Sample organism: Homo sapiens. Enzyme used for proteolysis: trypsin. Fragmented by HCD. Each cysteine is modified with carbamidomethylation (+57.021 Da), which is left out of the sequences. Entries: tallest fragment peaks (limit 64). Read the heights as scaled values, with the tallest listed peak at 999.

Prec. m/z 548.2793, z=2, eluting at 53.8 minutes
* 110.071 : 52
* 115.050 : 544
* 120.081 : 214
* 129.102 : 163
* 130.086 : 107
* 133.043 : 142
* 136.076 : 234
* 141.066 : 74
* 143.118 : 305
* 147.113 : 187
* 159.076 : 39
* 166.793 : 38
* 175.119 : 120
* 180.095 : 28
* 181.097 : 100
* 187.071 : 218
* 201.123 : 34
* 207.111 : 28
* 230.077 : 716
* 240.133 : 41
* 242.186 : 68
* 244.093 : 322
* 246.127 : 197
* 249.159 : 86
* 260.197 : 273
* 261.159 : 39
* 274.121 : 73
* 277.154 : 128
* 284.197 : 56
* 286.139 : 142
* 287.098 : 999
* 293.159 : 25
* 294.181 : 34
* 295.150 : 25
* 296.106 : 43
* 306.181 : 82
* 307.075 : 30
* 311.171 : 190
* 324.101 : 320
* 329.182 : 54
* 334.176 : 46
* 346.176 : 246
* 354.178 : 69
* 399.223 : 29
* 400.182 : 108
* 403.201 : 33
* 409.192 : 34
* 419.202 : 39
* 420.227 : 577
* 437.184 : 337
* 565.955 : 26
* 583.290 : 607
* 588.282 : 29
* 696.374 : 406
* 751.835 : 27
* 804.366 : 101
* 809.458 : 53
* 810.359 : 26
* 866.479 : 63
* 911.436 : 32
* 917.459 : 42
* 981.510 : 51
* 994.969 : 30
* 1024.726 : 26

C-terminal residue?
Lysine [K].

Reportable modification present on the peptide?
Yes, record carbamylation on the N-terminus.

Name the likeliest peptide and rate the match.
(+43.01)-ADGLIYCLK 0.99

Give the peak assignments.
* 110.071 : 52 ?
* 115.050 : 544 b1
* 120.081 : 214 ?
* 129.102 : 163 y1-H2O
* 130.086 : 107 y1-NH3
* 133.043 : 142 imm C(cam)
* 136.076 : 234 imm Y
* 141.066 : 74 ?
* 143.118 : 305 ?
* 147.113 : 187 y1
* 159.076 : 39 ?
* 166.793 : 38 ?
* 175.119 : 120 ?
* 180.095 : 28 ?
* 181.097 : 100 ?
* 187.071 : 218 ?
* 201.123 : 34 ?
* 207.111 : 28 ?
* 230.077 : 716 b2
* 240.133 : 41 ?
* 242.186 : 68 y2-H2O
* 244.093 : 322 ?
* 246.127 : 197 internal-CL-CO
* 249.159 : 86 internal-IY-CO
* 260.197 : 273 y2
* 261.159 : 39 ?
* 274.121 : 73 internal-CL
* 277.154 : 128 internal-IY
* 284.197 : 56 internal-GLI
* 286.139 : 142 internal-DGL
* 287.098 : 999 b3
* 293.159 : 25 ?
* 294.181 : 34 ?
* 295.150 : 25 ?
* 296.106 : 43 internal-YC-CO
* 306.181 : 82 ?
* 307.075 : 30 ?
* 311.171 : 190 ?
* 324.101 : 320 internal-YC
* 329.182 : 54 ?
* 334.176 : 46 ?
* 346.176 : 246 ?
* 354.178 : 69 ?
* 399.223 : 29 internal-DGLI
* 400.182 : 108 b4
* 403.201 : 33 y3-NH3
* 409.192 : 34 ?
* 419.202 : 39 ?
* 420.227 : 577 y3
* 437.184 : 337 internal-IYC
* 565.955 : 26 ?
* 583.290 : 607 y4
* 588.282 : 29 ?
* 696.374 : 406 y5
* 751.835 : 27 ?
* 804.366 : 101 ?
* 809.458 : 53 y6
* 810.359 : 26 ?
* 866.479 : 63 y7
* 911.436 : 32 ?
* 917.459 : 42 ?
* 981.510 : 51 y8
* 994.969 : 30 ?
* 1024.726 : 26 ?